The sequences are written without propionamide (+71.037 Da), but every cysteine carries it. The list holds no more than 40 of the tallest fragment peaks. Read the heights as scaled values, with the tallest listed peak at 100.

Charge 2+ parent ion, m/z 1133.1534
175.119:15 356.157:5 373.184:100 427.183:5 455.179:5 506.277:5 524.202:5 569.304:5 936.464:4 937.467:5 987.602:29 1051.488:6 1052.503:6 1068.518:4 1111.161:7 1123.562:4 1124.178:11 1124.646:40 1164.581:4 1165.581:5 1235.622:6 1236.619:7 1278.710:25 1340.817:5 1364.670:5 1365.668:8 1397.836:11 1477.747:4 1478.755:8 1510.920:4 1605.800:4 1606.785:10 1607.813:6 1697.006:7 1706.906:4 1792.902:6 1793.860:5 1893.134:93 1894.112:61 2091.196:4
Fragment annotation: 175.119 is y1, 987.602 is y8, 1697.006 is y15, 1893.134 is y17, 373.184 is b3, 569.304 is b5, 1278.710 is b12, 2091.196 is b19, 356.157 is b3-NH3, 1124.646 is parent-NH3^2
ID: RTDPVPVTIALDSLSWLLLR
Match probability: 0.60
Alternatives: another sequence or form - 0.40

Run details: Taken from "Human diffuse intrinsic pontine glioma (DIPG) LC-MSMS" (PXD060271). The sample comes from Homo sapiens. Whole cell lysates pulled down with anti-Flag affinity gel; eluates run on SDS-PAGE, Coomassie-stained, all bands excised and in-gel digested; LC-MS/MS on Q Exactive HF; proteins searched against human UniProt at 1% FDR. Digestion protease: trypsin. Instrument: Q Exactive HF; fragmentation: HCD.